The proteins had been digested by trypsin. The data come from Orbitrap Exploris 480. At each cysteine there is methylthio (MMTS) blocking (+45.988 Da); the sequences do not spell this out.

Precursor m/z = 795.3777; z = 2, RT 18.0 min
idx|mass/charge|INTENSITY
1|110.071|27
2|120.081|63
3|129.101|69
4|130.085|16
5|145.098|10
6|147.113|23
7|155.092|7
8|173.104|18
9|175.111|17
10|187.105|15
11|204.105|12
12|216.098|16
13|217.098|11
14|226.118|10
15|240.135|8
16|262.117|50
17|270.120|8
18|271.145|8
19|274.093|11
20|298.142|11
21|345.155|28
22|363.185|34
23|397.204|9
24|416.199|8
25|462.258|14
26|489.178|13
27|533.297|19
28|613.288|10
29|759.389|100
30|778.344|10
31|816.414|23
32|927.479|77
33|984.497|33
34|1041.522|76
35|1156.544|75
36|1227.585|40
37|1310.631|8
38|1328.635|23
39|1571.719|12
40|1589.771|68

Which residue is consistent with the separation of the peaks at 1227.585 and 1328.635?
The gap comes to 101.050. The residue that fits is threonine (T), residue mass 101.048.

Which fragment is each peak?
y1 at 147.113, y3 at 363.185, y4 at 462.258, y5 at 533.297, y7 at 759.389, y9 at 927.479, y10 at 984.497, y11 at 1041.522, y12 at 1156.544, b2 at 262.117, b13 at 1227.585, b14 at 1328.635, y1-H2O at 129.101, y1-NH3 at 130.085, y14-H2O at 1310.631, b3-H2O at 345.155, b4-H2O at 416.199, NT internal at 216.098, GPA internal at 226.118, APE internal at 298.142, imm F at 120.081

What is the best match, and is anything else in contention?
#1 FNTAN(+0.98)GGPAPEAVTDK - very high

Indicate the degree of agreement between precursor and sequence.
theoretical_mz=795.3757; error=+2.5 ppm.

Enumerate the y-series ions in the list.
y1, y3, y4, y5, y7, y9, y10, y11 and y12.

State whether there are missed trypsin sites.
Count: 0.

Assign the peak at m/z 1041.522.
The signal at m/z 1041.522 is annotated y11: the last 11 residues (GGPAPEAVTDK), charge 1+.